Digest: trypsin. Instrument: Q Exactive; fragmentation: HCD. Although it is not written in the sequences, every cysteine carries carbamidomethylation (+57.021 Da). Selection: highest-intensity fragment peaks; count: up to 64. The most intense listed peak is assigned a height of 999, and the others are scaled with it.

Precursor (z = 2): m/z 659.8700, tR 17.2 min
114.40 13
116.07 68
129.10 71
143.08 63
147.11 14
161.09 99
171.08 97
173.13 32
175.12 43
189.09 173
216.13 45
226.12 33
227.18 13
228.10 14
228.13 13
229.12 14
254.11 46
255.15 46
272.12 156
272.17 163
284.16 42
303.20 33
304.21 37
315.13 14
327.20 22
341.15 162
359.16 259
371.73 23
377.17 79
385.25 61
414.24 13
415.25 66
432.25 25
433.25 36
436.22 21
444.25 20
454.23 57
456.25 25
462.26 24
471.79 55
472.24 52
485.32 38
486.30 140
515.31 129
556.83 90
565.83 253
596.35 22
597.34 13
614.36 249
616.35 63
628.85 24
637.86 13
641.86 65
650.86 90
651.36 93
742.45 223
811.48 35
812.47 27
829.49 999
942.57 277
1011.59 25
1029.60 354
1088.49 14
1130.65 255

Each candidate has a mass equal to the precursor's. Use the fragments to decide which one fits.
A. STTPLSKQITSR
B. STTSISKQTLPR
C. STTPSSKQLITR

B, that is, STTSISKQTLPR. b and y ions matched in the spectrum: 7 for A, 18 for B and 7 for C.

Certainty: secure, 99%
Ion assignments:
a2: 161.09
b2-H2O: 171.08
y1: 175.12
b2: 189.09
internal SK: 216.13
y2-NH3: 255.15
b3-H2O: 272.12
y2: 272.17
b4-H2O: 359.16
y6²⁺: 371.73
b4: 377.17
y3: 385.25
y7²⁺: 415.25
y8²⁺: 471.79
b5-H2O: 472.24
y4: 486.30
y9²⁺: 515.31
y10-H2O²⁺: 556.83
y10²⁺: 565.83
y5-H2O: 596.35
y5-NH3: 597.34
y5: 614.36
y11²⁺: 616.35
precursor-H2O²⁺: 650.86
precursor-H2O²⁺ 13C: 651.36
y6: 742.45
y7-H2O: 811.48
y7-NH3: 812.47
y7: 829.49
y8: 942.57
y9-H2O: 1011.59
y9: 1029.60
y10: 1130.65